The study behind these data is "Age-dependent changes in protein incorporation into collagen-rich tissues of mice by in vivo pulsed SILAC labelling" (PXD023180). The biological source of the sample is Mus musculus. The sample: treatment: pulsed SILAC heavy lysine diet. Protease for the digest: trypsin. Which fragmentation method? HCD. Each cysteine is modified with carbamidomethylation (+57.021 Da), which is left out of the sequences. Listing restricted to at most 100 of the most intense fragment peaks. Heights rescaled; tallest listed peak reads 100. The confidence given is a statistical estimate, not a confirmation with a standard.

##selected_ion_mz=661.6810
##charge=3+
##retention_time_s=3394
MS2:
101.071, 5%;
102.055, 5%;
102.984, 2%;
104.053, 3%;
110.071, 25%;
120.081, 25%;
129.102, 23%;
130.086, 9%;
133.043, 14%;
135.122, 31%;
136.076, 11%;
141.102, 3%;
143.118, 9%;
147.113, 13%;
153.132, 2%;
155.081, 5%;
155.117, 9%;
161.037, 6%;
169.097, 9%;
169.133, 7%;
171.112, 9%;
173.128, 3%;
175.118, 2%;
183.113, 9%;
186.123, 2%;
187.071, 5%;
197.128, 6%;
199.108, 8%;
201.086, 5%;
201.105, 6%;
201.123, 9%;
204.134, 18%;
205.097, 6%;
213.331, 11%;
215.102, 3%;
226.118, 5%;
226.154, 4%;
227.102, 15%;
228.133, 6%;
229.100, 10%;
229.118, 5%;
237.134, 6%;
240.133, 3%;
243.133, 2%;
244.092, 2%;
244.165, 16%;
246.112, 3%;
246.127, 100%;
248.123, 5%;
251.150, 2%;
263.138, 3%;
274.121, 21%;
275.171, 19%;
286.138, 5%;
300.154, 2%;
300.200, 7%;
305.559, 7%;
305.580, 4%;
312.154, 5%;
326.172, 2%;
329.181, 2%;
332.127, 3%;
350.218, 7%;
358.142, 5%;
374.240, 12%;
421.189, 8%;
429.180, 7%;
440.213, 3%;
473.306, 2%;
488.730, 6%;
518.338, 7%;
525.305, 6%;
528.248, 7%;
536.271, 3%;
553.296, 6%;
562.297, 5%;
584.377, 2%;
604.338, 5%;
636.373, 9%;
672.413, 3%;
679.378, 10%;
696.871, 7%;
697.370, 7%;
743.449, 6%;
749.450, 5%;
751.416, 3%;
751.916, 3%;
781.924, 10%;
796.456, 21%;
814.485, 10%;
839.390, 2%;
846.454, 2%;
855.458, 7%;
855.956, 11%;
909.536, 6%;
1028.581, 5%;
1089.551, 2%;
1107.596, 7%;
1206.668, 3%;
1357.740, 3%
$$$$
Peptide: CLFGLGEVDDKIYVVAGK
Assignment confidence: confident, 99%
Elemental formula: C90H143N21O27S; Theoretical neutral mass: 1982.0183 Da; Precursor error: +1.4 ppm; Cleavages seen: 12 of 17; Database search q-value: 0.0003; Taxon: Mus musculus; Order not shown by the fragments: C1-L2, G4-L5, G6-E7, D9-K11
Peak labels: [(102.055, "immonium E"), (120.081, "immonium F"), (129.102, "y1-18"), (130.086, "y1-17"), (133.043, "a1"), (136.076, "immonium Y"), (147.113, "y1"), (186.123, "y2-18"), (204.134, "y2"), (228.133, "GLG internal"), (246.127, "a2"), (274.121, "b2"), (275.171, "y3"), (286.138, "GEV internal"), (300.154, "LGE internal"), (374.240, "y4"), (421.189, "b3"), (473.306, "y5"), (636.373, "y6"), (696.871, "y13(2+)"), (697.370, "y13(2+)+i"), (749.450, "y7"), (781.924, "y15(2+)"), (846.454, "y16-18(2+)"), (855.458, "y16(2+)"), (855.956, "y16(2+)+i"), (1107.596, "y10"), (1206.668, "y11")]